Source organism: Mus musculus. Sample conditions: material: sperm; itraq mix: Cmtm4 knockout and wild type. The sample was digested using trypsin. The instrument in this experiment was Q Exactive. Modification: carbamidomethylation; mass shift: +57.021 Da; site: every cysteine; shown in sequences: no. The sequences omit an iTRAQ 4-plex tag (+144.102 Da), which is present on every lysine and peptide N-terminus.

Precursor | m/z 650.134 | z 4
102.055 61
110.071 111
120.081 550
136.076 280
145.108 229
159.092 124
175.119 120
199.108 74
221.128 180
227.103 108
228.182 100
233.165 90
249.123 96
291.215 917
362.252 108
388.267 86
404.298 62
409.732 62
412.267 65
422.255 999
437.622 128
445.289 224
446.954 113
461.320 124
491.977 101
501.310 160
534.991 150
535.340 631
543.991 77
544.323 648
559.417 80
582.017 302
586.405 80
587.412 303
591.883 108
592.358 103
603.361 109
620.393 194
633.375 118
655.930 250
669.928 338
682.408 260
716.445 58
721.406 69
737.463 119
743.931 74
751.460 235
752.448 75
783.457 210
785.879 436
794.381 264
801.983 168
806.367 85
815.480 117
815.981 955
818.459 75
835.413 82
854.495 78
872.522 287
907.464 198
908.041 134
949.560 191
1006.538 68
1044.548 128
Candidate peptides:
#1 IGKPPKEGVYELATFLMK, probability 99%
PTMs: only the fixed ones | Share of listed intensity explained: 66% | Protein's organism: Mus musculus | Neutral mass: 2596.507 Da
Labelled peaks:
| m/z | ion |
|---|---|
| 291.215 | y1+ |
| 422.255 | y2+ |
| 535.340 | y3+ |
| 682.408 | y4+ |
| 783.457 | y5+ |
| 854.495 | y6+ |
| 587.412 | b3+ |
| 591.883 | b7++ |
| 620.393 | b8++ |
| 669.928 | b9++ |
| 446.954 | b9+++ |
| 751.460 | b10++ |
| 501.310 | b10+++ |
| 815.981 | b11++ |
| 544.323 | b11+++ |
| 872.522 | b12++ |
| 582.017 | b12+++ |
| 908.041 | b13++ |
| 949.560 | y7-H2O+ |
| 559.417 | a3+ |
| 221.128 | int. TF-CO |
| 249.123 | int. TF |
| 752.448 | int. PPKEGV |
| 818.459 | int. PKEGVY |
| 102.055 | Imm-E |
| 120.081 | Imm-F |
| 136.076 | Imm-Y |
| 145.108 | whole tag |